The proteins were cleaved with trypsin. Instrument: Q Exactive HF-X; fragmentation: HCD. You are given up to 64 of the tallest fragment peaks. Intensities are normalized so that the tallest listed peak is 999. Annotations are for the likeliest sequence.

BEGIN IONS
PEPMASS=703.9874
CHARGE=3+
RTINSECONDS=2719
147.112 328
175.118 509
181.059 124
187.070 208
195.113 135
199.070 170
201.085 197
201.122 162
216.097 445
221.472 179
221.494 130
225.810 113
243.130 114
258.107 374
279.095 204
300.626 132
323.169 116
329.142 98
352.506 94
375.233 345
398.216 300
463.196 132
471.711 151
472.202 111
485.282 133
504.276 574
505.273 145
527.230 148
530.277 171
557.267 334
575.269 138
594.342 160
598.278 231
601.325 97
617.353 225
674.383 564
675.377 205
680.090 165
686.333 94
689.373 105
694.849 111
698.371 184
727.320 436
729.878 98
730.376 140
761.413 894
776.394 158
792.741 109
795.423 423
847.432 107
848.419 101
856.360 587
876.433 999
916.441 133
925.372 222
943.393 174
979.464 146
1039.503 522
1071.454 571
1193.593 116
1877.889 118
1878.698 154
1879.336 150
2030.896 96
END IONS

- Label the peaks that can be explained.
  175.12 y1 | 375.23 y3 | 504.28 y4 | 617.35 y5 | 674.38 y6 | 761.41 y7 | 876.43 y8 | 1039.50 y9 | 598.28 b6 | 727.32 b7 | 856.36 b8 | 943.39 b9 | 472.20 b9^2+ | 1071.45 b10 | 575.27 y10-H2O^2+ | 925.37 b9-H2O | 463.20 b9-H2O^2+ | 527.23 b10-H2O^2+ | 201.09 internal EA | 201.12 internal SL | 216.10 internal SQ | 279.10 internal YD

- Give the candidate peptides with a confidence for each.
  KGPDEAEESQYDSGIESLR [firm]

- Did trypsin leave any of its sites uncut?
  1 missed, following K1.

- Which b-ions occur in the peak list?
  b6, b7, b8, b9 and b10.

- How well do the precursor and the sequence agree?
  The theoretical value, m/z 703.9906, yields a relative error of -4.5 ppm.